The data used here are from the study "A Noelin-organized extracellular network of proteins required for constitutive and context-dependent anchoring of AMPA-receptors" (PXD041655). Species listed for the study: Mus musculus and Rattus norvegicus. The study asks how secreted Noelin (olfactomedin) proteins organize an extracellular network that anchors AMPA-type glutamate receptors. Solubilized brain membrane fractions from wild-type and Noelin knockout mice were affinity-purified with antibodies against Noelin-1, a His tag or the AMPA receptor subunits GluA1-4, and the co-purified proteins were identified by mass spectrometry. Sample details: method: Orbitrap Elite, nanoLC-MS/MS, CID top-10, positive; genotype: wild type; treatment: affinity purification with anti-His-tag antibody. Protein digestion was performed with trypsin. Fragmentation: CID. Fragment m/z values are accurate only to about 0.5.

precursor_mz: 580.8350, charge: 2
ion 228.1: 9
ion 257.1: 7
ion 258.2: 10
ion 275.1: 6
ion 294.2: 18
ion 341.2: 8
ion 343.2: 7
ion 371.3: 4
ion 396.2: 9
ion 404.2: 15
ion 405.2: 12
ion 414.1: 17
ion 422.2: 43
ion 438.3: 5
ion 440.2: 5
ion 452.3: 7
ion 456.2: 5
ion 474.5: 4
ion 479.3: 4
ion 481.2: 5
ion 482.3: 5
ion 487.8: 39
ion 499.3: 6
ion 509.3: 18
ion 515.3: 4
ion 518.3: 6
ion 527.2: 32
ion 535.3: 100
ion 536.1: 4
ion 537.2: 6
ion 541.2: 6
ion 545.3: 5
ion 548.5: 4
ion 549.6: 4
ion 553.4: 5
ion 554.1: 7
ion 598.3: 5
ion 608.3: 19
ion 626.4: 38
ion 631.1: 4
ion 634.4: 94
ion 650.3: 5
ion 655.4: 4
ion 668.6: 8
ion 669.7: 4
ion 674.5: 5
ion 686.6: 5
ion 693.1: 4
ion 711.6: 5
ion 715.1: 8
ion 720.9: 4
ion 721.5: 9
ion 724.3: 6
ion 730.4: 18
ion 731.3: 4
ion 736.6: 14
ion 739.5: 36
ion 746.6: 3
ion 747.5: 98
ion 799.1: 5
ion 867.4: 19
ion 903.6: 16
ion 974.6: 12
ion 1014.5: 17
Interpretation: ADAK[Formyl]LVLQFK (90%)
Chemical formula: C54H89N13O15; Precursor error: -4.0 ppm; Share of listed intensity explained: 75%; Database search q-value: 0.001; Observed mass: 1159.655 Da; Order taken from the database: none
Peak annotations:
  258.2 b3
  294.2 y2
  396.2 b4-H2O
  404.2 y3-H2O
  414.1 b4
  422.2 y3
  452.3 y7(2+)
  487.8 y8(2+)
  509.3 b5-H2O
  518.3 y4-NH3
  527.2 b5
  535.3 y4
  545.3 y9(2+)
  608.3 b6-H2O
  626.4 b6
  634.4 y5
  730.4 y6-NH3
  731.3 y6-NH3+i
  739.5 b7
  747.5 y6
  867.4 b8
  903.6 y7
  974.6 y8
  1014.5 b9